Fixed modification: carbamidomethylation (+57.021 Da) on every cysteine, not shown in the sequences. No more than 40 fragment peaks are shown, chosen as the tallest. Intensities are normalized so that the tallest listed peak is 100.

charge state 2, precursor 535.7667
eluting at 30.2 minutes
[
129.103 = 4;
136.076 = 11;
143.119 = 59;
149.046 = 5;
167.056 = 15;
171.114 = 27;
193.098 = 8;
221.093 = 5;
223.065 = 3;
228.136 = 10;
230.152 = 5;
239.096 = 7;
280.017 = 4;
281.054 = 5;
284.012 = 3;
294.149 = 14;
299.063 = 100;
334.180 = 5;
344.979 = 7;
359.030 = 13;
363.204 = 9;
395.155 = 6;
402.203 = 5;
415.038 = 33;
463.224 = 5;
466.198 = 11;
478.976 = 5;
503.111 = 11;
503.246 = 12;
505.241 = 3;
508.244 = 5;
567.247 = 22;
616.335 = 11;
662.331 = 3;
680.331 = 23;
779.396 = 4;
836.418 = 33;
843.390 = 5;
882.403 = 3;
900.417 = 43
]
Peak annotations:
- 129.103: y_1-H2O
- 136.076: imm Y
- 143.119: a_2
- 171.114: b_2
- 193.098: internal-GY-CO
- 221.093: internal-GY
- 228.136: b_3
- 230.152: y_2-CH4SO
- 294.149: y_2
- 334.180: internal-GYL
- 402.203: y_4-CH4SO
- 466.198: y_4
- 503.246: y_5-CH4SO
- 567.247: y_5
- 616.335: y_6-CH4SO
- 680.331: y_6
- 779.396: y_7-CH4SO
- 836.418: y_8-CH4SO
- 843.390: y_7
- 882.403: y_8-H2O
- 900.417: y_8
Candidates, best first:
1. AVGYLTGDM[Oxidation]K - very strong, 99%
Modifications: oxidation on M9; Precursor error: +7.0 ppm; Explained intensity: 57%; Protein: Urea transporter 2 (SLC14A2, Q15849)

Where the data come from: Taxonomy: Homo sapiens. The proteins had been digested by trypsin. Fragment ions were generated by HCD.